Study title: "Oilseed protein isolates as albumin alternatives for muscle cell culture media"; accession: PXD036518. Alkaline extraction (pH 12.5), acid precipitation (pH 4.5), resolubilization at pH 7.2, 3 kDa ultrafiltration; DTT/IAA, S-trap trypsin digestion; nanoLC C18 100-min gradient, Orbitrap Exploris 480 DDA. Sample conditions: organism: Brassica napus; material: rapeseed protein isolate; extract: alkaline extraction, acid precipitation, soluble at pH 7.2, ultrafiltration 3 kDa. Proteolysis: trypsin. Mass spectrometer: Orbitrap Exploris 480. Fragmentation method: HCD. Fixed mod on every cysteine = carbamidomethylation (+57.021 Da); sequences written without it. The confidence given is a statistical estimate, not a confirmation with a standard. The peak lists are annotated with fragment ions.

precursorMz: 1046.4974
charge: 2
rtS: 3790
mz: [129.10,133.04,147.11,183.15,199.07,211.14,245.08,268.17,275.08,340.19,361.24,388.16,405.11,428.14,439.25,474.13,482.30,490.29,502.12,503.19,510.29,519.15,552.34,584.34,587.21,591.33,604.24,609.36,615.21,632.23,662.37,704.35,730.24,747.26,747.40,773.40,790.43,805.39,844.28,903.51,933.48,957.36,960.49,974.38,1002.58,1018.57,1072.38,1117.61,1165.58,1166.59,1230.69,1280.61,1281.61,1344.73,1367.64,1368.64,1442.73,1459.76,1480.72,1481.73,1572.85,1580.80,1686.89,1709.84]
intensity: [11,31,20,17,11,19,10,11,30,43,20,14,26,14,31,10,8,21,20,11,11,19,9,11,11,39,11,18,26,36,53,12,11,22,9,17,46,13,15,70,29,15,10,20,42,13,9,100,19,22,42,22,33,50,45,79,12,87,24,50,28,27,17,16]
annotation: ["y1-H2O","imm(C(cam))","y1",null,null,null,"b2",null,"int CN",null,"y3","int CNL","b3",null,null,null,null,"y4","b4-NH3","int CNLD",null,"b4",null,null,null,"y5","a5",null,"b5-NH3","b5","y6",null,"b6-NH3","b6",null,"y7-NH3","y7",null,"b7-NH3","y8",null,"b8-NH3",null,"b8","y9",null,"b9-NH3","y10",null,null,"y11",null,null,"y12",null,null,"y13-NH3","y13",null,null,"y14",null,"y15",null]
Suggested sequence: N[Deamidated]ECNLDNLDVLQATETIK as its M+1 isotope
Confidence in the match: 90%
Modifications: deamidation on N1 | Bonds covered: 15 of 17 | Neutral mass: 2090.980 Da (M+1 peak) | Stretches of unproven order: N1-E2, T16-I17